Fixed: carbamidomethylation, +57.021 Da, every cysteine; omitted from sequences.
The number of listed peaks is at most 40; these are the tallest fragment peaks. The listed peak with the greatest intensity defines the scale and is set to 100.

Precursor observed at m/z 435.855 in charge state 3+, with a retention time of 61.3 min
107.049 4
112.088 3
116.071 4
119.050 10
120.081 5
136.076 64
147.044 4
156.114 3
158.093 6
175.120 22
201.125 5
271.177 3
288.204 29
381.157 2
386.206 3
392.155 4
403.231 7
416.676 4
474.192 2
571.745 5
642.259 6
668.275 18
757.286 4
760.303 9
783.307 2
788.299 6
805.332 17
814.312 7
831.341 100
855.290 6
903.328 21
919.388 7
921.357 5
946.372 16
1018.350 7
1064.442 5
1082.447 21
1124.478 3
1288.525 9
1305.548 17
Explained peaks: 175.120 = y1 | 288.204 = y2 | 403.231 = y3 | 571.745 = y8++ | 903.328 = b6 | 1018.350 = b7 | 158.093 = y1-NH3 | 271.177 = y2-NH3 | 386.206 = y3-NH3 | 1124.478 = y8-H2O | 1305.548 = parent | 112.088 = imm R-NH3 | 120.081 = imm F | 136.076 = imm Y
Possible sequences:
  YYIYFDDLR with a calcium ion in place of two protons (+37.947 Da); the site is not settled [strong, 90%]

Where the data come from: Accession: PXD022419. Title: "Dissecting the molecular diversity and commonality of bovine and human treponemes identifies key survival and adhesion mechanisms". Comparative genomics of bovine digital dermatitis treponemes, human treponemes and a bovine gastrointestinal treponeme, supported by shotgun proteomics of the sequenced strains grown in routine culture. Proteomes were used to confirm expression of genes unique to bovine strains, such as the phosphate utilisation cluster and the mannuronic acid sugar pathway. The peptides come from proteins digested with trypsin. These spectra were measured on Q Exactive.